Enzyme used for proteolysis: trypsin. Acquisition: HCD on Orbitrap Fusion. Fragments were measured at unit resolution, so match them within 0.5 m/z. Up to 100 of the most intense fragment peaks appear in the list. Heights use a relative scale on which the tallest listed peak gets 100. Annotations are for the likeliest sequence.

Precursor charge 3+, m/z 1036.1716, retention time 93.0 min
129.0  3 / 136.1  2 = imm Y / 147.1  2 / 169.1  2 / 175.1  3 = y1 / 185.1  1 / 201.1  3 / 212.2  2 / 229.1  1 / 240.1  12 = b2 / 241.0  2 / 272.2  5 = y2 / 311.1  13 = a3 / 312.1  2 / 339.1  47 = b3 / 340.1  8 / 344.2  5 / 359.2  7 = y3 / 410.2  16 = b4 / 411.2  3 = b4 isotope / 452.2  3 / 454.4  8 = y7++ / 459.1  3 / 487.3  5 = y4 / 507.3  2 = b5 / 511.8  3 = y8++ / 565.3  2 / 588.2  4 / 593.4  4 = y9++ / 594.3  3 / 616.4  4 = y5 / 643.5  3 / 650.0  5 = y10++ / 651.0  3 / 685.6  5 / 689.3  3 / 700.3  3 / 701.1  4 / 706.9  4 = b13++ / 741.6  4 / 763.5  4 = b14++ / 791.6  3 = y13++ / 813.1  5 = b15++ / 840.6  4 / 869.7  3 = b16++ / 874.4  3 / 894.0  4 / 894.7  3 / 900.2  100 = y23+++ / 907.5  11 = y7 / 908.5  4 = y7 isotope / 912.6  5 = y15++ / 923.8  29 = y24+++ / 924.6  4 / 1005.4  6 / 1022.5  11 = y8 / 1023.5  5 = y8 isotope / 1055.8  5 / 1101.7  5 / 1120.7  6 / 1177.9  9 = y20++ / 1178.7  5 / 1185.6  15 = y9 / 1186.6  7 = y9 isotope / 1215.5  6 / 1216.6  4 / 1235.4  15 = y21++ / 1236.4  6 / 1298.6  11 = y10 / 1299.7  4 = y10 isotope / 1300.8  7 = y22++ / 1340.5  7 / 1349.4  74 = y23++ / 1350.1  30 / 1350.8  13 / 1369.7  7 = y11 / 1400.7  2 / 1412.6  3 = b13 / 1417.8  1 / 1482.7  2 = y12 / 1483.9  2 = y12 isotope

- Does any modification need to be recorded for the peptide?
  Yes, record cyclisation to pyroglutamate on the N-terminus.

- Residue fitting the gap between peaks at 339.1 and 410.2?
  The separation is 71.1, consistent with alanine (A) at residue mass 71.0.

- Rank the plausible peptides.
  [-17.0265]-QQVAPMDDETGKELVLALYDYQEKSPR
Conf.: confident, 99%